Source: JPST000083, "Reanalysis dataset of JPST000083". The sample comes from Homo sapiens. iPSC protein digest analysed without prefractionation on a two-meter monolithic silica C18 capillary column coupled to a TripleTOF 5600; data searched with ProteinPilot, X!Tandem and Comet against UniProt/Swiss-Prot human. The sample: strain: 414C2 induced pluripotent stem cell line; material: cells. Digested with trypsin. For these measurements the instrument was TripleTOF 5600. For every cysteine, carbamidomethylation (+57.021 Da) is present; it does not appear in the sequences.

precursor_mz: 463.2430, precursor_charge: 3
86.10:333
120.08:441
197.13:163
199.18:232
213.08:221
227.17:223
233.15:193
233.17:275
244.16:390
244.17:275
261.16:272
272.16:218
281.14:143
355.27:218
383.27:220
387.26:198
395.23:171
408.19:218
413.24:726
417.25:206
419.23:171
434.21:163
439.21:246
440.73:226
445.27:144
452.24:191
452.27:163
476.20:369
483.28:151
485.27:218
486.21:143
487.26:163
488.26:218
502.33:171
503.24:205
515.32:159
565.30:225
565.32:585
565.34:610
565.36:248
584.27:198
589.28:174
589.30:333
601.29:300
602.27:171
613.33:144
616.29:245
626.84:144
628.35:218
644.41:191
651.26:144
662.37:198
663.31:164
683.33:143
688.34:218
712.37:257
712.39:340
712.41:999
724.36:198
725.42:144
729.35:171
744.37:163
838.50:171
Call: LLGVFEQNQDPK
ID confidence: 90%
Alternative assignments: none
Modified residues: none
Chemical formula: C62H98N16O20
Calculated mass: 1386.7143 Da
Precursor error: -5.2 ppm
Explained intensity: 17%
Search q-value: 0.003
Protein: Diphosphoinositol polyphosphate phosphohydrolase 3-alpha (NUDT10, Q8NFP7)
Residues: 79-90
Organism: Homo sapiens
Measured neutral mass: 1386.707 Da
Marked peaks: imm F at 120.08, imm L/I at 86.10, y5 at 601.29, a2 at 199.18, b2 at 227.17, b4 at 383.27, a4 at 355.27, y8++ at 503.24, y5-NH3 at 584.27, y6 at 729.35, y4 at 487.26